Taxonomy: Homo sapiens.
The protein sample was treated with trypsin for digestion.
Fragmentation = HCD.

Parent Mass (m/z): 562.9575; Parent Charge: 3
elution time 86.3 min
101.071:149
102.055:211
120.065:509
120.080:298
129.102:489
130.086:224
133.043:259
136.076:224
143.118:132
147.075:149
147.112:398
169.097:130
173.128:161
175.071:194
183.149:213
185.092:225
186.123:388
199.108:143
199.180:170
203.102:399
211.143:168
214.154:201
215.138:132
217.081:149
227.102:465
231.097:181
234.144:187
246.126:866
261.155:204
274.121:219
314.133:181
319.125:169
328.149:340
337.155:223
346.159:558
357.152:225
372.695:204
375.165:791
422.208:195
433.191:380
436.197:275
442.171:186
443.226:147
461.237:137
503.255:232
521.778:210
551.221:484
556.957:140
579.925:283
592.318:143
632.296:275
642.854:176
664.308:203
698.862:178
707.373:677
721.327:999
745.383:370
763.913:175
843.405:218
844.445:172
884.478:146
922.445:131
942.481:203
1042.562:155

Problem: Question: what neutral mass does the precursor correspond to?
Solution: Evaluating 3 × (m/z − 1.00728) gives 1685.851 Da.

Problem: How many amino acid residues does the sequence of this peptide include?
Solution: 14 residues.

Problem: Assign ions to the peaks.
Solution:
147.112,y1
261.155,y2
503.255,y4
632.296,y5
745.383,y6
844.445,y7
642.854,y11++
707.373,y12++
763.913,y13++
274.121,b2
337.155,b5++
843.405,b7
422.208,b7++
942.481,b8
129.102,y1-H2O
130.086,y1-NH3
698.862,y12-NH3++
328.149,b5-H2O++
133.043,a1
246.126,a2
375.165,a3
556.957,p-H2O+++
357.152,int. NQN
101.071,imm Q
102.055,imm E

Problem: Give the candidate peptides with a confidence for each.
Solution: C(+57.02)LENRVAVLENQNK
Match confidence: 0.99
Alternatives: n/a

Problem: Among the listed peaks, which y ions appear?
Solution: y1, y2, y4, y5, y6, y7, y11, y12 and y13.